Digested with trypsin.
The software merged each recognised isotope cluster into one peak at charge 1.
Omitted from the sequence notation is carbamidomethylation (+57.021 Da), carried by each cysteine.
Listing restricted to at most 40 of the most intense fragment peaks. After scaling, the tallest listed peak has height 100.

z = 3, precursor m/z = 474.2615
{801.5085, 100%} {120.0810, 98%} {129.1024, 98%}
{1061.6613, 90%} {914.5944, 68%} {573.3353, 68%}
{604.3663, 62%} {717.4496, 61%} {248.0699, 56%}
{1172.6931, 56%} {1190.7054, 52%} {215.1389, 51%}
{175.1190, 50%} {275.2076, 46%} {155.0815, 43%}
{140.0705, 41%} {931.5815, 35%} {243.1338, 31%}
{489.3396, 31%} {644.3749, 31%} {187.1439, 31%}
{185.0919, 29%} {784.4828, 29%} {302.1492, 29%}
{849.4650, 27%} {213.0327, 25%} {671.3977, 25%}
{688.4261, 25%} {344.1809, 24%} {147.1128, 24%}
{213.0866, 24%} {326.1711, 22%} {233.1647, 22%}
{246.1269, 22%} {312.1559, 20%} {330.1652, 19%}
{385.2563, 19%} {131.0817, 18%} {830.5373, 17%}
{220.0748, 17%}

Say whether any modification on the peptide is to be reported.
No, nothing to report.

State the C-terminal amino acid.
That is lysine (K).

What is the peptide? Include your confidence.
SCLETLLDTIKK, probability 0.99

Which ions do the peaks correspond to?
y1-18 at 129.1024; y1 at 147.1128; a2 at 220.0748; b2 at 248.0699; y2 at 275.2076; internal-LDT-18 at 312.1559; internal-LET-18 at 326.1711; internal-LDT at 330.1652; internal-LET at 344.1809; y4 at 489.3396; y5 at 604.3663; y6 at 717.4496; y7 at 830.5373; y8 at 931.5815

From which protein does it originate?
Uncharacterized protein LOC118268244 (LOC118268244, A0A9R0F6E5, Spodoptera frugiperda), residues 681 to 692 (shared; other genes: 1).

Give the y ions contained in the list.
y1, y2, y4, y5, y6, y7 and y8.